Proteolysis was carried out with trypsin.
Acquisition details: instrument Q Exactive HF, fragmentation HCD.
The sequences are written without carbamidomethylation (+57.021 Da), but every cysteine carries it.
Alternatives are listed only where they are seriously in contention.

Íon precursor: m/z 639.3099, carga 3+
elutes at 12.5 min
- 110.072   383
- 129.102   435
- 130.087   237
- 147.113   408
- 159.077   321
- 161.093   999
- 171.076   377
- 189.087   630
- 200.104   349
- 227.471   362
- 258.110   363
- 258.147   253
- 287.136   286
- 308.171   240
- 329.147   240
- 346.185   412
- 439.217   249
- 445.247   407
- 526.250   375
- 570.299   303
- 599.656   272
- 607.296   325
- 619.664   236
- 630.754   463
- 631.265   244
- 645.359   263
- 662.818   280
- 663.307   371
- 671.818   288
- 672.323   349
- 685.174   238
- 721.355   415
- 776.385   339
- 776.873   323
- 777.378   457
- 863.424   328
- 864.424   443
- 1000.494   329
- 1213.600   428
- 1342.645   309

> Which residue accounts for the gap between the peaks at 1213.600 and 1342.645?
The difference is 129.045, which corresponds to glutamate (E), residue mass 129.043.

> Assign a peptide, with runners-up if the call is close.
TSSAQVEGGVHSLHSYEK (confidence 99%)

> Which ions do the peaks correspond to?
- a2, 161.093
- b2, 189.087
- y14-NH3^2 M+1, 777.378
- y16^2, 864.424
- y1-H2O, 129.102
- y11, 1213.600
- y13^2, 721.355
- y1, 147.113
- immonium H, 110.072
- b2-H2O, 171.076
- y4, 526.250
- y5, 663.307
- b3-H2O, 258.110
- y12^2 M+1, 672.323
- internal AQ, 200.104
- y6, 776.385
- y8, 1000.494
- y7, 863.424
- y11^2, 607.296
- y14-NH3^2, 776.873
- internal SA, 159.077
- y12, 1342.645
- y12^2, 671.818
- internal SAQ, 287.136
- y12-H2O^2, 662.818
- y2-H2O, 258.147
- y3, 439.217
- b4-H2O, 329.147
- y1-NH3, 130.087

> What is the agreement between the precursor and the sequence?
Calculated m/z: 639.3097; error: +0.4 ppm.

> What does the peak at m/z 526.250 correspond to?
The annotation at m/z 526.250 is y4, which stands for the last 4 residues (SYEK), charge 1+.

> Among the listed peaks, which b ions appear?
b2.

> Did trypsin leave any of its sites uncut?
None.